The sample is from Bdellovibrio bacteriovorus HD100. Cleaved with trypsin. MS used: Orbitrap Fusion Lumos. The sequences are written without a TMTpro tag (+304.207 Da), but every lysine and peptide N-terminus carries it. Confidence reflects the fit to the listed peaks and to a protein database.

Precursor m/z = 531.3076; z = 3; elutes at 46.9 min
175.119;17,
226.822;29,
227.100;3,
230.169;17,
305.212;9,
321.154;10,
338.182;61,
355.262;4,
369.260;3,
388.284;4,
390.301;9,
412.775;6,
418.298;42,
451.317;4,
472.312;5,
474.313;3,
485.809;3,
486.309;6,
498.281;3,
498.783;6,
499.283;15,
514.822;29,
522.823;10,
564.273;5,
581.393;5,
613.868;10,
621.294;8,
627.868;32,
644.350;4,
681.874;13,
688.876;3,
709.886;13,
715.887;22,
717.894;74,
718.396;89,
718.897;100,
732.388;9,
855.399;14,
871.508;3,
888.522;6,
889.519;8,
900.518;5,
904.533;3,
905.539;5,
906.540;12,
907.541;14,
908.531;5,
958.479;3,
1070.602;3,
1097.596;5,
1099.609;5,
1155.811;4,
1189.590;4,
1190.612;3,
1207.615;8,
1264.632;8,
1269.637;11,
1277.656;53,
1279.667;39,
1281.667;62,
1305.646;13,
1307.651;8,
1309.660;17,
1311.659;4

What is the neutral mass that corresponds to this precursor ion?
1590.901 Da, calculated as (m/z − 1.00728) × 3.

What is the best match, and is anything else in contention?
{"KSFGPEYR": "99%"}

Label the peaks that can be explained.
175.119 = y1 +R, 338.182 = y2 +Y, 564.273 = y4 +PE, 621.294 = y5 +G, 855.399 = y7 +SF, 369.260 = b1++ +K, 412.775 = b2++ +S, 486.309 = b3++ +F, 514.822 = b4++ +G, 627.868 = b6++ +PE, 321.154 = y2-NH3, 305.212 = whole tag

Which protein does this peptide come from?
Uncharacterized protein (Bd3062, Q6MIT6), residues 137 to 144.

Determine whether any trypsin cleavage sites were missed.
1 missed: after K1.